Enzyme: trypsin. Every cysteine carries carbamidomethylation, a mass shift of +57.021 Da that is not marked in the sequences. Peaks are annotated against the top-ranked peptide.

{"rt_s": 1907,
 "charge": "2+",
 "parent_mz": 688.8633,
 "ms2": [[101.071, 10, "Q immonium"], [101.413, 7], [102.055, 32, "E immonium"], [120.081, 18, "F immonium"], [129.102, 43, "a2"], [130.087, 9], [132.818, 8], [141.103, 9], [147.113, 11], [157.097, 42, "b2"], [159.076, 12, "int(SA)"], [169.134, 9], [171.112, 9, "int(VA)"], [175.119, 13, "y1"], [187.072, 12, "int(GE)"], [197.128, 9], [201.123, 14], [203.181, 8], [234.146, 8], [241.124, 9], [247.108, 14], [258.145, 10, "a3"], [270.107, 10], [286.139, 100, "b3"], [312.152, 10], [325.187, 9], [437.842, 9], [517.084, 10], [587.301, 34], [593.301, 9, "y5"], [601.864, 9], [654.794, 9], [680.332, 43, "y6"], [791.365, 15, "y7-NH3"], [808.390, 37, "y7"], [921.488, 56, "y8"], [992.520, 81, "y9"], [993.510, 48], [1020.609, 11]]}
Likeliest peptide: VGEVALQSAEFAR
ID confidence: high, 99%
Mods: none
Chemical formula: C60H97N17O20
Calculated monoisotopic mass: 1375.7096 Da
Mass error: +1.8 ppm
Backbone bonds with an ion: 8 of 12
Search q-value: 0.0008
Residues whose order the peaks leave open: V1-G2, A9-A12